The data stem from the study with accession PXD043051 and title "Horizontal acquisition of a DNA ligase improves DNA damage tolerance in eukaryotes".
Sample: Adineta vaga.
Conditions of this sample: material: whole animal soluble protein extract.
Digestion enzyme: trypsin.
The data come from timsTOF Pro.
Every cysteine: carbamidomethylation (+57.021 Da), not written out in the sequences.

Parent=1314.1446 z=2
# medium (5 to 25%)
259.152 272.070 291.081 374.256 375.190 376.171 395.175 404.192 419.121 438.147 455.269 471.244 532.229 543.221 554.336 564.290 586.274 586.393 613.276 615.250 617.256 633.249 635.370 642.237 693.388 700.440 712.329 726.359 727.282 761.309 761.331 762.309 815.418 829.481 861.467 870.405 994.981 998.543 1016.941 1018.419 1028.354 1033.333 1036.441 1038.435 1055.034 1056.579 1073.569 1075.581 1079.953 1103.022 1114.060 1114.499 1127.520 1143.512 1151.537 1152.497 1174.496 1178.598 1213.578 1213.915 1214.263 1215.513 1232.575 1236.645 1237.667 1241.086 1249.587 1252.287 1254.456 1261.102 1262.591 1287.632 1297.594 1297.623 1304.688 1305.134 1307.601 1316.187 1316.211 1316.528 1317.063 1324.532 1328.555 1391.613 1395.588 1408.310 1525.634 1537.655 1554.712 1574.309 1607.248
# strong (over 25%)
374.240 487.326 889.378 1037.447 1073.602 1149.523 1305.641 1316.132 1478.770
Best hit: LCEETQQFINQYPFENVINIK
Confidence: 0.99
PTMs: only the fixed ones | Monoisotopic mass: 2626.2737 Da | Error: +0.3 ppm | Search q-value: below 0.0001 | Residues the ladder does not order: L1-T5, N10-Q11, P13-F14, N19-K21
Explained peaks: 1073.602 [y9+], 374.240 [y3+], 889.378 [b7+], 1149.523 [b9+], 1305.641 [parent-NH3++], 487.326 [y4+], 1478.770 [y12+], 1391.613 [b11+], 700.440 [y6+], 586.393 [y5+], 633.249 [b5+], 1036.441 [b8+], 1305.134 [parent-H2O++], 1018.419 [b8-H2O+], 419.121 [int(CEE)], 829.481 [y7+], 761.309 [b6+], 1056.579 [y9-NH3+], 1537.655 [b12-NH3+], 404.192 [int(QQF)], 615.250 [b5-H2O+], 1554.712 [b12+], 1236.645 [y10+]